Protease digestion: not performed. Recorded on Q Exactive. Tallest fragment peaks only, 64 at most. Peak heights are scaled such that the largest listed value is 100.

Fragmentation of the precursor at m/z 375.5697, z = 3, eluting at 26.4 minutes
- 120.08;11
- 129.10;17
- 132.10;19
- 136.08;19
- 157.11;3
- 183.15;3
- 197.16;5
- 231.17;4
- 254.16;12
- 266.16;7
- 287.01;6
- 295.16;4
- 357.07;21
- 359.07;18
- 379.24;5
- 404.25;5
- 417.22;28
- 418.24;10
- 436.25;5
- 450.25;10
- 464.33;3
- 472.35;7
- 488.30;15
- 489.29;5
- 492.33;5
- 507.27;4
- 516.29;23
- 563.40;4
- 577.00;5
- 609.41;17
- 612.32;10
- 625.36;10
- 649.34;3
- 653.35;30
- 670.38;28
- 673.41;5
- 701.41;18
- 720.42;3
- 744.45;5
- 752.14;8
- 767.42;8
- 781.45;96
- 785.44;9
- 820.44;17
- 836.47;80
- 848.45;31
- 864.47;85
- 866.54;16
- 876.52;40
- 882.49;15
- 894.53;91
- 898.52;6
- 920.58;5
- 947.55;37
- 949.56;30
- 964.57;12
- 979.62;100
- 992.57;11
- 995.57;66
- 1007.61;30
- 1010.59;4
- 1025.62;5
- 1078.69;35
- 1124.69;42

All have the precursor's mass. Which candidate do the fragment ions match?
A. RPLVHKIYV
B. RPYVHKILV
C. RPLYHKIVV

RPYVHKILV, choice B. Counting the matched b and y ions gives 2 for A, 10 for B and 2 for C.

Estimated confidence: very high
Fragment ions: 136.08: imm(Y), 231.17: y_2+, 254.16: b_2+, 379.24: internal-HKI, 417.22: b_3+, 472.35: y_4+, 488.30: a_4+, 492.33: internal-HKIL, 516.29: b_4+, 609.41: y_5+, 625.36: a_5+, 653.35: b_5+, 781.45: b_6+, 876.52: b_7-H2O+, 894.53: b_7+, 979.62: a_8+, 1007.61: b_8+, 1124.69: prec+